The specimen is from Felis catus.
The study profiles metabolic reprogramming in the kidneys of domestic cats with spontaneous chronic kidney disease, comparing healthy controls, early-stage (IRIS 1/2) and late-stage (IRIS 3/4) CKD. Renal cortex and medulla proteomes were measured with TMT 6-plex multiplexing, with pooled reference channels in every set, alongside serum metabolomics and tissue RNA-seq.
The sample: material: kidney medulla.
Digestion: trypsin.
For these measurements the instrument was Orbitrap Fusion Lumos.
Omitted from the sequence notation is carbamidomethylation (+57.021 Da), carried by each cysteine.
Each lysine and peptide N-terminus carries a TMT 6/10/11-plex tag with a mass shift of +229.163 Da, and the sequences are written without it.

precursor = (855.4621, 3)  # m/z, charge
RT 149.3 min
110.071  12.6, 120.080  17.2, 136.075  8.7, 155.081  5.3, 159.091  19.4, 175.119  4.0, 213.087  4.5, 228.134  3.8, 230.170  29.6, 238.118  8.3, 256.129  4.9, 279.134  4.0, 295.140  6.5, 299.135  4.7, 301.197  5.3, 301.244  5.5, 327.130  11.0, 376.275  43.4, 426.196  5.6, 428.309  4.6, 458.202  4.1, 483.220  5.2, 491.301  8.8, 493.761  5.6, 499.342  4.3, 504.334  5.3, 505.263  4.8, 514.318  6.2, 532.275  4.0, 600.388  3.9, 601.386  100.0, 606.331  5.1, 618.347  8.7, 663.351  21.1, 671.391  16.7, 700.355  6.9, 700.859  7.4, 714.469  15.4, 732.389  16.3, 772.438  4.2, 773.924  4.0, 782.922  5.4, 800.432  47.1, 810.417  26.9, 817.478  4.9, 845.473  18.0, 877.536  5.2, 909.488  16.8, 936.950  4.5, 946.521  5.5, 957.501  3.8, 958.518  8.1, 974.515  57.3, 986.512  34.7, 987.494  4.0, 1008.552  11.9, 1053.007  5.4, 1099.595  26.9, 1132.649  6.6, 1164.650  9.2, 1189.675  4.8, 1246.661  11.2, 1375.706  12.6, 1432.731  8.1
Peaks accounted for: 376.275 y1; 504.334 y2; 601.386 y3; 301.197 y3^2; 714.469 y4; 877.536 y5; 1132.649 y8; 1189.675 y9; 428.309 b2; 499.342 b3; 671.391 b5; 800.432 b6; 986.512 b7; 1099.595 b8; 1246.661 b9; 1375.706 b10; 1432.731 b11; 301.244 a1; 772.438 a6; 958.518 a7; 155.081 int(GP); 228.134 int(VAG); 238.118 int(PGT-H2O); 256.129 int(PGT); 532.275 int(PGTYI); 120.080 immonium F; 136.075 immonium Y; 159.091 immonium W; 230.170 tag ion
Suggested sequence: VVAGDEWLFEGPGTYIPQK
Probability correct: 0.99
Modifications: only the fixed ones
Molecular formula: C115[13C]8H184N24[15N]2O33
Precursor error: -3.3 ppm
Share of listed intensity explained: 58%
Bonds covered: 14 of 18
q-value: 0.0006